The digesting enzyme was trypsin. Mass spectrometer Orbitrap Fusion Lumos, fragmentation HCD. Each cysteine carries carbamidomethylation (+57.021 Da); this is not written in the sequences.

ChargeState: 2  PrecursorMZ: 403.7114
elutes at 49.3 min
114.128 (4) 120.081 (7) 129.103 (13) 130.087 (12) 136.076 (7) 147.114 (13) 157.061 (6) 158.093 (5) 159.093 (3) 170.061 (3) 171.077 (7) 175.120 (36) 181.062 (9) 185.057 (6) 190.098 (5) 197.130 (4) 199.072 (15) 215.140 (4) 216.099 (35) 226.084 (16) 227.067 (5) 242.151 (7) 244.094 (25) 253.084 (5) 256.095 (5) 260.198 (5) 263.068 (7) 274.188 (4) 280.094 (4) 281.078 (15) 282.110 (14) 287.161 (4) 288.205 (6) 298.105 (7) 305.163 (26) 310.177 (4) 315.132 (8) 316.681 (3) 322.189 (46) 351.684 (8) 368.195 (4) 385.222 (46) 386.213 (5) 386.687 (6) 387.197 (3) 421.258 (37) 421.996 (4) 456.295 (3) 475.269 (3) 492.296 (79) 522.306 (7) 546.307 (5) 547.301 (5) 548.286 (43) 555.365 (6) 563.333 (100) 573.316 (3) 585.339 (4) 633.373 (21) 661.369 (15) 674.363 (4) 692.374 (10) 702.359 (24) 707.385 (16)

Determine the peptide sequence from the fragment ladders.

The precursor has m/z 403.7114 and charge 2+, which gives a neutral mass of 805.408 Da.

Reading from the C-terminal end, the y series starts at water plus a proton (19.018):
y1 175.120: +156.102 = R
y2 322.189: +147.069 = F
y3 421.258: +99.069 = V
y4 492.296: +71.038 = A
y5 563.333: +71.037 = A
y6 692.374: +129.041 = E
From the last y ion to the whole peptide (MH+): 114.04 = N

b ions read from the N-terminal end; the starting point is a proton (1.007):
b2 244.094: +243.087 = a gap, perhaps D + Q, or E + N, or G + W
b3 315.132: +71.038 = A

Match: NEAAVFR, calculated mass 805.408 Da.

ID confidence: confident
Peak labels:
563.333	y5
492.296	y4
322.189	y2
421.258	y3
175.120	y1
216.099	a2
305.163	y2-17
244.094	b2
226.084	b2-18
692.374	y6
315.132	b3
120.081	F immonium
242.151	internal AAV
298.105	b3-17
158.093	y1-17
546.307	y5-17
227.067	b2-17
674.363	y6-18
475.269	y4-17